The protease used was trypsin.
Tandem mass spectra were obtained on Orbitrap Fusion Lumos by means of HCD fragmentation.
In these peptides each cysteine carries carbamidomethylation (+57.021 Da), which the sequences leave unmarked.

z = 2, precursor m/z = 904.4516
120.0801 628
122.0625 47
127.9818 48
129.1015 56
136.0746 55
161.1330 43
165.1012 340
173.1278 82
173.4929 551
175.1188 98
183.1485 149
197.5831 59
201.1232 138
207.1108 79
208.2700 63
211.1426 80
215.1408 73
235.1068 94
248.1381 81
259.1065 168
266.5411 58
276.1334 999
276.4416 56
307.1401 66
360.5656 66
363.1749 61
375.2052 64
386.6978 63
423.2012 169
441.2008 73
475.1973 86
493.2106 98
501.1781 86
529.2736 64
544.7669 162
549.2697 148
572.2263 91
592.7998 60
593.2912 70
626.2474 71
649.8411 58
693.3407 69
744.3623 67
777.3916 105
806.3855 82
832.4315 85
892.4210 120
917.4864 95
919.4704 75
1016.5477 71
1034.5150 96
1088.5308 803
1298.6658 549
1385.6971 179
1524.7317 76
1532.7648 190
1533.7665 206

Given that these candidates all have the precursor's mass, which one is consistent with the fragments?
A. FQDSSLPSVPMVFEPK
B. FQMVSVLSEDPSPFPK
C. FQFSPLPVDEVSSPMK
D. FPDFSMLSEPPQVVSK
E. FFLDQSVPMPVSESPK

Answer: C
Ion types: b and y; matched: 2 for A, 2 for B, 11 for C, 0 for D and 0 for E.

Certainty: firm
Labelled peaks: b2 (276.1334), y10 (1088.5308), F immonium (120.0801), y12 (1298.6658), y14 13C (1533.7665), y14 (1532.7648), y13 (1385.6971), b3 (423.2012), b2-17 (259.1065), y10(2+) (544.7669), int PL-28 (183.1485), y5 (549.2697), y7 (777.3916), b4-17 (493.2106), int FS (235.1068), a2 (248.1381), int PL (211.1426), int FS-28 (207.1108), int PVDE (441.2008), y3 (375.2052), y11-17(2+) (592.7998), y12(2+) (649.8411), y1-18 (129.1015)